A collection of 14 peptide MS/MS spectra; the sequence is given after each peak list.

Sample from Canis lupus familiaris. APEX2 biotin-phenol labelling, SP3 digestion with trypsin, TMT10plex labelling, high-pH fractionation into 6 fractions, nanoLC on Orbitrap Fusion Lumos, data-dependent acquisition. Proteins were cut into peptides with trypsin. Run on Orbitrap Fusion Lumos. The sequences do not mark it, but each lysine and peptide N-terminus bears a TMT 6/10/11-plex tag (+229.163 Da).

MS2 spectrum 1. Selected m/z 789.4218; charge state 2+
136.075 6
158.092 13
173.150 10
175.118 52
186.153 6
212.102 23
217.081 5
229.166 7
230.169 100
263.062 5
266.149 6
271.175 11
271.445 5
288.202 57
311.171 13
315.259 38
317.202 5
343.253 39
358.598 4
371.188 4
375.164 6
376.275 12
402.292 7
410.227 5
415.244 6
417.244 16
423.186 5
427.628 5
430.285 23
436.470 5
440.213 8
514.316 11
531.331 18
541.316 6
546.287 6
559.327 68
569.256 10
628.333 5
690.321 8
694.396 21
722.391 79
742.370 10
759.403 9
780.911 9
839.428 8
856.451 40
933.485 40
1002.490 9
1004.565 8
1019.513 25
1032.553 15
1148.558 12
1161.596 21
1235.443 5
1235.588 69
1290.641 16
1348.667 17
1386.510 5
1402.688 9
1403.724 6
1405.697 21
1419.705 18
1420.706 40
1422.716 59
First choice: LSEYPNVEELR
Probability: 0.99
Other candidates: none in contention
Precursor error: -0.6 ppm
Matched intensity: 77%
Precursor neutral mass: 1576.829 Da
Order taken from the database: none
Fragment annotation: 136.075: immonium Y | 158.092: y1-NH3+ | 175.118: y1+ | 212.102: internal-PN | 217.081: internal-SE | 230.169: cleaved tag | 271.175: y2-NH3+ | 288.202: y2+ | 311.171: internal-PNV | 315.259: a1+ | 343.253: b1+ | 375.164: internal-YPN | 402.292: a2+ | 417.244: y3+ | 430.285: b2+ | 440.213: internal-PNVE | 531.331: a3+ | 541.316: b3-H2O+ | 546.287: y4+ | 559.327: b3+ | 569.256: internal-PNVEE | 628.333: y5-NH3+ | 694.396: a4+ | 722.391: b4+ | 742.370: y6-NH3+ | 759.403: y6+ | 780.911: precursor-NH3++ | 839.428: y7-NH3+ | 856.451: y7+ | 933.485: b6+ | 1002.490: y8-NH3+ | 1004.565: a7+ | 1019.513: y8+ | 1032.553: b7+ | 1148.558: y9+ | 1161.596: b8+ | 1235.588: y10+ | 1290.641: b9+ | 1403.724: b10+

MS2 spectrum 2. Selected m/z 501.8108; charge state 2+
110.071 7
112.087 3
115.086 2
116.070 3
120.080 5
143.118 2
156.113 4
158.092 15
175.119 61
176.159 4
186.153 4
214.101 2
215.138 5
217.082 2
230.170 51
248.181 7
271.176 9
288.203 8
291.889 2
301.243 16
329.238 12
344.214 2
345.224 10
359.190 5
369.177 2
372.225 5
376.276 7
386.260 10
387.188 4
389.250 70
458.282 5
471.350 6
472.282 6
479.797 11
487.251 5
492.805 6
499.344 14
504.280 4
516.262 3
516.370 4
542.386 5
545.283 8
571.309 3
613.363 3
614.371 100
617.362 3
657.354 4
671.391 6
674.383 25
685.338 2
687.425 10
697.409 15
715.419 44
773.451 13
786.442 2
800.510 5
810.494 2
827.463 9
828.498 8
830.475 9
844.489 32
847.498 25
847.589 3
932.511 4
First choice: VGLDTLR
Probability: 0.99
Other candidates: none in contention
Precursor error: -0.2 ppm
Matched intensity: 70%
Precursor neutral mass: 1001.607 Da
Order taken from the database: none
Fragment annotation: 112.087: immonium R-NH3 | 158.092: y1-NH3+ | 175.119: y1+ | 215.138: internal-TL | 217.082: internal-DT | 230.170: cleaved tag | 271.176: y2-NH3+ | 288.203: y2+ | 301.243: a1+ | 329.238: b1+ | 372.225: y3-NH3+ | 386.260: b2+ | 387.188: internal-GLDT | 389.250: y3+ | 471.350: a3+ | 487.251: y4-NH3+ | 492.805: precursor-H2O++ | 499.344: b3+ | 504.280: y4+ | 614.371: b4+ | 617.362: y5+ | 657.354: y6-NH3+ | 674.383: y6+ | 687.425: a5+ | 697.409: b5-H2O+ | 715.419: b5+ | 800.510: a6+ | 810.494: b6-H2O+ | 828.498: b6+

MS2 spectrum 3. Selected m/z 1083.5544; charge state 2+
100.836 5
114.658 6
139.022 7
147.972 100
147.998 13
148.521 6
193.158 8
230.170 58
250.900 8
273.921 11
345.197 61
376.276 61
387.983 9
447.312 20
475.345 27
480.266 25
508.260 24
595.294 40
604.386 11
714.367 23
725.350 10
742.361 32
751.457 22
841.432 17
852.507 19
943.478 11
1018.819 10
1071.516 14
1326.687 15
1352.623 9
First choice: DYSFVTEENTFEVK
Probability: 0.99
Other candidates: none in contention
Precursor error: +0.4 ppm
Matched intensity: 64%
Species: Canis lupus
Precursor neutral mass: 2165.094 Da
Order taken from the database: T6-E7, E8-N9
Fragment annotation: 230.170: cleaved tag | 345.197: b1+ | 376.276: y1+ | 475.345: y2+ | 480.266: a2+ | 508.260: b2+ | 595.294: b3+ | 604.386: y3+ | 714.367: a4+ | 742.361: b4+ | 751.457: y4+ | 841.432: b5+ | 852.507: y5+ | 1071.516: b7+

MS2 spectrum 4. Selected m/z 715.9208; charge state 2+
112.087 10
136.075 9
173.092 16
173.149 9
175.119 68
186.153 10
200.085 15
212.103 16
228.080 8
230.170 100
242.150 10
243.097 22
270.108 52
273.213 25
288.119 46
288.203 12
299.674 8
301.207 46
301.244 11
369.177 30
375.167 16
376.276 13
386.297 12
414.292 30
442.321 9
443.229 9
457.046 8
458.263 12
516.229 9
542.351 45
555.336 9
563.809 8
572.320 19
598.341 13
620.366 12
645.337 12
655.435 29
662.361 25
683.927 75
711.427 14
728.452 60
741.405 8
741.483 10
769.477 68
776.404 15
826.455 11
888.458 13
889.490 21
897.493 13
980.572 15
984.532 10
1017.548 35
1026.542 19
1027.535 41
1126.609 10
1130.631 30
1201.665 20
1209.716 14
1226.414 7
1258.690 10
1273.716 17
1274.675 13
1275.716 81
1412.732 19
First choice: AIQLNPNYIR
Probability: 0.99
Other candidates: none in contention
Precursor error: +1.8 ppm
Matched intensity: 44%
Species: Canis lupus
Precursor neutral mass: 1429.827 Da
Order taken from the database: P6-N7
Fragment annotation: 112.087: immonium R-NH3 | 136.075: immonium Y | 175.119: y1+ | 230.170: cleaved tag | 273.213: a1+ | 288.203: y2+ | 301.207: b1+ | 375.167: internal-PNY | 386.297: a2+ | 414.292: b2+ | 542.351: b3+ | 645.337: y5-NH3+ | 655.435: b4+ | 662.361: y5+ | 741.483: a5+ | 769.477: b5+ | 776.404: y6+ | 889.490: y7+ | 980.572: b7+ | 1017.548: y8+ | 1126.609: b8-NH3+ | 1130.631: y9+

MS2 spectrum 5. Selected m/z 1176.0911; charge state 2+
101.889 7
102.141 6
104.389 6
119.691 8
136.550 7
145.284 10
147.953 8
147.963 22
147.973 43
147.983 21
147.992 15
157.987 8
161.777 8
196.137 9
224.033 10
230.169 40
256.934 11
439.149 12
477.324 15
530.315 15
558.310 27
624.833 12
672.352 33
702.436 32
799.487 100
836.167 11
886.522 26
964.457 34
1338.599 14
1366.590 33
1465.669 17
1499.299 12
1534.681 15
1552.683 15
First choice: AQENYEGSEEVSPPQTK
Probability: 0.99
Other candidates: none in contention
Precursor error: -0.8 ppm
Matched intensity: 61%
Precursor neutral mass: 2350.168 Da
Order taken from the database: A1-E3, Y5-E6, G7-E10, P14-Q15, T16-K17
Fragment annotation: 230.169: cleaved tag | 477.324: y2+ | 530.315: a3+ | 558.310: b3+ | 672.352: b4+ | 702.436: y4+ | 799.487: y5+ | 886.522: y6+ | 964.457: b6+ | 1338.599: a10+ | 1366.590: b10+ | 1465.669: b11+ | 1534.681: b12-H2O+

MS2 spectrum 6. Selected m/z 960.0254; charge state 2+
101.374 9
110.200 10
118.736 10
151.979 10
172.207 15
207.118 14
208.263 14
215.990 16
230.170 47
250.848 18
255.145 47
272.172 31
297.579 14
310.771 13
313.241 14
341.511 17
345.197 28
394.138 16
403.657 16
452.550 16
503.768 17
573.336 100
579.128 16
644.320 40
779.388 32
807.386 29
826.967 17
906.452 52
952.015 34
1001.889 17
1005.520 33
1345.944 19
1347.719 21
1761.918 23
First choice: DGQNYVVLLDSTLPR
Probability: 0.99
Other candidates: none in contention
Precursor error: -0.0 ppm
Matched intensity: 53%
Species: Canis lupus
Precursor neutral mass: 1918.036 Da
Order taken from the database: G2-N4, L8-D10, S11-L13, P14-R15
Fragment annotation: 230.170: cleaved tag | 255.145: y2-NH3+ | 272.172: y2+ | 345.197: b1+ | 573.336: y5+ | 644.320: b4+ | 779.388: a5+ | 807.386: b5+ | 906.452: b6+ | 1005.520: b7+

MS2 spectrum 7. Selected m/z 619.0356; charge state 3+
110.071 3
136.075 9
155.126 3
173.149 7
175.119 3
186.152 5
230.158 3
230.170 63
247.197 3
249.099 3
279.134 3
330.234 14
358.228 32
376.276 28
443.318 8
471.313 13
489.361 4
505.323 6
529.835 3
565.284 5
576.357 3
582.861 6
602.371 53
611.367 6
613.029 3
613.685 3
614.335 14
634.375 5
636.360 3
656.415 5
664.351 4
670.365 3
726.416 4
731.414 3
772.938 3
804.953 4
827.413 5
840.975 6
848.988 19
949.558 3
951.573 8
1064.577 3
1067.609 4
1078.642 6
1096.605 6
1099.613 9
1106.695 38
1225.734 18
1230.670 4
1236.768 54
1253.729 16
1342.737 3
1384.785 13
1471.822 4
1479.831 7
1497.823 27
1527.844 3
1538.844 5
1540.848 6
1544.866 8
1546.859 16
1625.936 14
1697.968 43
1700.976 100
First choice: QIYDKFPEK
Probability: 0.99
Other candidates: none in contention
Precursor error: -0.5 ppm
Matched intensity: 43%
Precursor neutral mass: 1854.085 Da
Order taken from the database: K5-F6
Fragment annotation: 136.075: immonium Y | 230.170: cleaved tag | 330.234: a1+ | 358.228: b1+ | 376.276: y1+ | 443.318: a2+ | 471.313: b2+ | 505.323: y2+ | 602.371: y3+ | 611.367: y6++ | 613.029: precursor-H2O+++ | 634.375: b3+ | 636.360: internal-YDK | 731.414: b8-H2O++ | 1106.695: y5+ | 1225.734: a6+ | 1253.729: b6+ | 1384.785: y7+ | 1479.831: b8+

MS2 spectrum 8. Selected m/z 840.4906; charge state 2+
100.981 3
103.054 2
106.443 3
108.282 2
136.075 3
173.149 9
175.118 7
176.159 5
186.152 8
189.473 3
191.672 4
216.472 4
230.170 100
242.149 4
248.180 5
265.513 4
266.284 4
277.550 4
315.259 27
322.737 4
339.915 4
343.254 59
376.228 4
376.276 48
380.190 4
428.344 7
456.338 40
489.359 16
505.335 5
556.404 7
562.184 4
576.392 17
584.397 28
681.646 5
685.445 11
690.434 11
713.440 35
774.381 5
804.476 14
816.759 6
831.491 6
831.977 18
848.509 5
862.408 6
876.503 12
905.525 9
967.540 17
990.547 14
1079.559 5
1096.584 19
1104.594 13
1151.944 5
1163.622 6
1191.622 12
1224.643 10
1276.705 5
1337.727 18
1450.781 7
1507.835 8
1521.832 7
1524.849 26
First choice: LLQEYNNSLK
Probability: 0.99
Other candidates: none in contention
Precursor error: +0.4 ppm
Matched intensity: 77%
Species: Canis lupus
Precursor neutral mass: 1678.967 Da
Order taken from the database: none
Fragment annotation: 136.075: immonium Y | 230.170: cleaved tag | 242.149: internal-LQ | 315.259: a1+ | 343.254: b1+ | 376.276: y1+ | 428.344: a2+ | 456.338: b2+ | 489.359: y2+ | 556.404: a3+ | 576.392: y3+ | 584.397: b3+ | 685.445: a4+ | 690.434: y4+ | 713.440: b4+ | 804.476: y5+ | 831.491: precursor-H2O++ | 831.977: precursor-NH3++ | 848.509: a5+ | 876.503: b5+ | 967.540: y6+ | 990.547: b6+ | 1079.559: y7-NH3+ | 1096.584: y7+ | 1104.594: b7+ | 1163.622: a8+ | 1191.622: b8+ | 1224.643: y8+ | 1337.727: y9+

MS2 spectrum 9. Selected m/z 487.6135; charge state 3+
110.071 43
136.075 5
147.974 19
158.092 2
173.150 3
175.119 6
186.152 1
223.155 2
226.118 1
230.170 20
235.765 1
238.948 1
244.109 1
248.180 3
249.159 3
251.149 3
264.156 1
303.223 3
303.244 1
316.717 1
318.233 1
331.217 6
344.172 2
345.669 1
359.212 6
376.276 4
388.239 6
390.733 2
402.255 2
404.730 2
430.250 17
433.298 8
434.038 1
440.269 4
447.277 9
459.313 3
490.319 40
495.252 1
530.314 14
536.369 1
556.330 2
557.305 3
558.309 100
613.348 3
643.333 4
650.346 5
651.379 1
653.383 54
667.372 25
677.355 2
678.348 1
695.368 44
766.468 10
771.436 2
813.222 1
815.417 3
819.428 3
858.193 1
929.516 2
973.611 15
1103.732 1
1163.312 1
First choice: EAQHLYGGK
Probability: 0.99
Other candidates: none in contention
Precursor error: -0.2 ppm
Matched intensity: 76%
Species: Canis lupus
Precursor neutral mass: 1459.819 Da
Order taken from the database: none
Fragment annotation: 110.071: immonium H | 136.075: immonium Y | 223.155: internal-HL-CO | 230.170: cleaved tag | 251.149: internal-HL | 331.217: a1+ | 359.212: b1+ | 376.276: y1+ | 402.255: a2+ | 404.730: b5++ | 430.250: b2+ | 433.298: y2+ | 490.319: y3+ | 530.314: a3+ | 558.309: b3+ | 653.383: y4+ | 667.372: a4+ | 677.355: b4-H2O+ | 678.348: b4-NH3+ | 695.368: b4+ | 766.468: y5+

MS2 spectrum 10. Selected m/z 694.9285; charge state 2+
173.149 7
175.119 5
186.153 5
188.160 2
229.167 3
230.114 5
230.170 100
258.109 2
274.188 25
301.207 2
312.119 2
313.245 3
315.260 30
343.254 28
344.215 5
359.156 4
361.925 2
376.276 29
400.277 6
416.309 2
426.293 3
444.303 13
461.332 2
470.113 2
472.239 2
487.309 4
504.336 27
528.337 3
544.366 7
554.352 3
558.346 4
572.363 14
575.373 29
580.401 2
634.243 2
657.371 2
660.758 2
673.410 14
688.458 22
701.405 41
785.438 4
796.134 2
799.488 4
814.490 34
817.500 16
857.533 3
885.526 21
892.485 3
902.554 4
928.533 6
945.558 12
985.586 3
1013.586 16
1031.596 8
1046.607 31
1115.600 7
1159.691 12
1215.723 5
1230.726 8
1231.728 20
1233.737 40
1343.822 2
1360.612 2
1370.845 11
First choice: LTQELAQK
Probability: 0.99
Other candidates: none in contention
Precursor error: -1.2 ppm
Matched intensity: 71%
Species: Canis lupus
Precursor neutral mass: 1387.842 Da
Order taken from the database: none
Fragment annotation: 230.114: internal-TQ | 230.170: cleaved tag | 258.109: internal-QE | 315.260: a1+ | 343.254: b1+ | 359.156: internal-TQE | 376.276: y1+ | 416.309: a2+ | 426.293: b2-H2O+ | 444.303: b2+ | 472.239: internal-TQEL | 487.309: y2-NH3+ | 504.336: y2+ | 544.366: a3+ | 554.352: b3-H2O+ | 558.346: y3-NH3+ | 572.363: b3+ | 575.373: y3+ | 673.410: a4+ | 688.458: y4+ | 701.405: b4+ | 799.488: y5-H2O+ | 814.490: b5+ | 817.500: y5+ | 857.533: a6+ | 885.526: b6+ | 928.533: y6-NH3+ | 945.558: y6+ | 985.586: a7+ | 1013.586: b7+ | 1046.607: y7+

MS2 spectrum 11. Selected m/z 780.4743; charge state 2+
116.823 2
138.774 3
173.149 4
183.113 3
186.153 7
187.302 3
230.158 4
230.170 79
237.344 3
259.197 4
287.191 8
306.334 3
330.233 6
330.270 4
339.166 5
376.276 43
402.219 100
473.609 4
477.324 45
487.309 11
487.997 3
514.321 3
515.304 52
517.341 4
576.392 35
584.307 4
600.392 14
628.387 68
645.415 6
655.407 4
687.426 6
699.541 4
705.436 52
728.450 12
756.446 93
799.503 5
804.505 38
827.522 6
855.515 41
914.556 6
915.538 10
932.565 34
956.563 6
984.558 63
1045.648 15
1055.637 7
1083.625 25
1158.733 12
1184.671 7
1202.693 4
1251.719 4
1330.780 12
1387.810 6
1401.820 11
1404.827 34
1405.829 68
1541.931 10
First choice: GDLLQVEVTK
Probability: 0.99
Other candidates: none in contention
Precursor error: +0.3 ppm
Matched intensity: 80%
Species: Canis lupus
Precursor neutral mass: 1558.934 Da
Order taken from the database: none
Fragment annotation: 230.170: cleaved tag | 259.197: a1+ | 287.191: b1+ | 376.276: y1+ | 402.219: b2+ | 477.324: y2+ | 487.309: a3+ | 514.321: y7-H2O++ | 515.304: b3+ | 576.392: y3+ | 600.392: a4+ | 628.387: b4+ | 687.426: y4-H2O+ | 705.436: y4+ | 728.450: a5+ | 756.446: b5+ | 804.505: y5+ | 827.522: a6+ | 855.515: b6+ | 914.556: y6-H2O+ | 915.538: y6-NH3+ | 932.565: y6+ | 956.563: a7+ | 984.558: b7+ | 1045.648: y7+ | 1055.637: a8+ | 1083.625: b8+ | 1158.733: y8+ | 1184.671: b9+

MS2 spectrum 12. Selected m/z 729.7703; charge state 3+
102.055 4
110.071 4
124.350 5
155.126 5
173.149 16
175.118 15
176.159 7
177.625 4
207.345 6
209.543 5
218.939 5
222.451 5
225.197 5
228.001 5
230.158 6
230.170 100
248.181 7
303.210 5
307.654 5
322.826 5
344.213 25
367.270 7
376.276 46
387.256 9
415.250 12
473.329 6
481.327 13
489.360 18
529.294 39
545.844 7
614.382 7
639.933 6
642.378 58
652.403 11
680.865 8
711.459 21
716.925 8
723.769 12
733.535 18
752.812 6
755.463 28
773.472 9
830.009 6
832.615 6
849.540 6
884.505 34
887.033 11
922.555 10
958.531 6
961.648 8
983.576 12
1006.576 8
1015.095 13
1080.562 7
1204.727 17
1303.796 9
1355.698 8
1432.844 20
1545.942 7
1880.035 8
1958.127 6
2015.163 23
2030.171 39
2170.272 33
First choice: NANLIEVNEEVKK
Probability: 0.99
Other candidates: none in contention
Precursor error: +0.5 ppm
Matched intensity: 63%
Species: Canis lupus
Precursor neutral mass: 2186.289 Da
Order taken from the database: none
Fragment annotation: 102.055: immonium E | 230.170: cleaved tag | 344.213: b1+ | 367.270: y2++ | 376.276: y1+ | 387.256: a2+ | 415.250: b2+ | 481.327: y4++ | 529.294: b3+ | 545.844: y5++ | 614.382: a4+ | 642.378: b4+ | 652.403: y7++ | 716.925: y8++ | 723.769: precursor-H2O+++ | 733.535: y2+ | 755.463: b5+ | 773.472: y9++ | 830.009: y10++ | 832.615: y3+ | 884.505: b6+ | 887.033: y11++ | 922.555: y12++ | 961.648: y4+ | 983.576: b7+ | 1204.727: y6+ | 1303.796: y7+ | 1355.698: b10+ | 1432.844: y8+ | 1545.942: y9+

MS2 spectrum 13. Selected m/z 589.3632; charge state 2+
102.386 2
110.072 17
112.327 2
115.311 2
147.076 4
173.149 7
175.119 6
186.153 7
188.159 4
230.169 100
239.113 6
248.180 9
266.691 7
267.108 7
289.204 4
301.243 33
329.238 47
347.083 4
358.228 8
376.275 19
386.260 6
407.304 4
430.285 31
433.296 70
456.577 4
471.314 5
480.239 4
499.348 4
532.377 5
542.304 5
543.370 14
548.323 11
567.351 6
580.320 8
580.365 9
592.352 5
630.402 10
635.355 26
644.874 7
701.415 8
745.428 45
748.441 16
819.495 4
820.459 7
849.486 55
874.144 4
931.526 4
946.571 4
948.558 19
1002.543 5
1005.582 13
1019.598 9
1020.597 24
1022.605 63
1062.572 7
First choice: VTISDGK
Probability: 0.99
Other candidates: none in contention
Precursor error: -0.1 ppm
Matched intensity: 59%
Precursor neutral mass: 1176.712 Da
Order taken from the database: none
Fragment annotation: 230.169: cleaved tag | 301.243: a1+ | 329.238: b1+ | 376.275: y1+ | 430.285: b2+ | 433.296: y2+ | 543.370: b3+ | 548.323: y3+ | 630.402: b4+ | 635.355: y4+ | 745.428: b5+ | 748.441: y5+ | 849.486: y6+

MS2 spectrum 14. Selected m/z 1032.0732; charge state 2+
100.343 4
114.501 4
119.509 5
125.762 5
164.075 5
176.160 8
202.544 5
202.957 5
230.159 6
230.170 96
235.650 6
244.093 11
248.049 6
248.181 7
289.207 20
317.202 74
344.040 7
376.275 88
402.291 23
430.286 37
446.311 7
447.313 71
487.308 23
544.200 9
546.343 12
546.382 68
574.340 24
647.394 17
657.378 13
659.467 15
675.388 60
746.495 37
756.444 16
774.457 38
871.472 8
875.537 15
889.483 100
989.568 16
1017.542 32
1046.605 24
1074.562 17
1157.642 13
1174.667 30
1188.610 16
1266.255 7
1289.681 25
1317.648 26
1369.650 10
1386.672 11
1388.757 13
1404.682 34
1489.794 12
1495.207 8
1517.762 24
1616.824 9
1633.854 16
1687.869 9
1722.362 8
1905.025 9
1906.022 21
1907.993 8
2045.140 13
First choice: SIGSTVDQGNESIVAK
Probability: 0.99
Other candidates: none in contention
Precursor error: +0.3 ppm
Matched intensity: 86%
Precursor neutral mass: 2062.132 Da
Order taken from the database: none
Fragment annotation: 230.170: cleaved tag | 244.093: internal-DQ | 289.207: a1+ | 317.202: b1+ | 376.275: y1+ | 402.291: a2+ | 430.286: b2+ | 447.313: y2+ | 487.308: b3+ | 546.343: a4+ | 546.382: y3+ | 574.340: b4+ | 647.394: a5+ | 657.378: b5-H2O+ | 659.467: y4+ | 675.388: b5+ | 746.495: y5+ | 756.444: b6-H2O+ | 774.457: b6+ | 871.472: b7-H2O+ | 875.537: y6+ | 889.483: b7+ | 1017.542: b8+ | 1046.605: y8+ | 1074.562: b9+ | 1157.642: y9-NH3+ | 1174.667: y9+ | 1188.610: b10+ | 1289.681: y10+ | 1317.648: b11+ | 1386.672: b12-H2O+ | 1388.757: y11+ | 1404.682: b12+ | 1489.794: y12+ | 1517.762: b13+ | 1616.824: b14+ | 1633.854: y14+ | 1687.869: b15+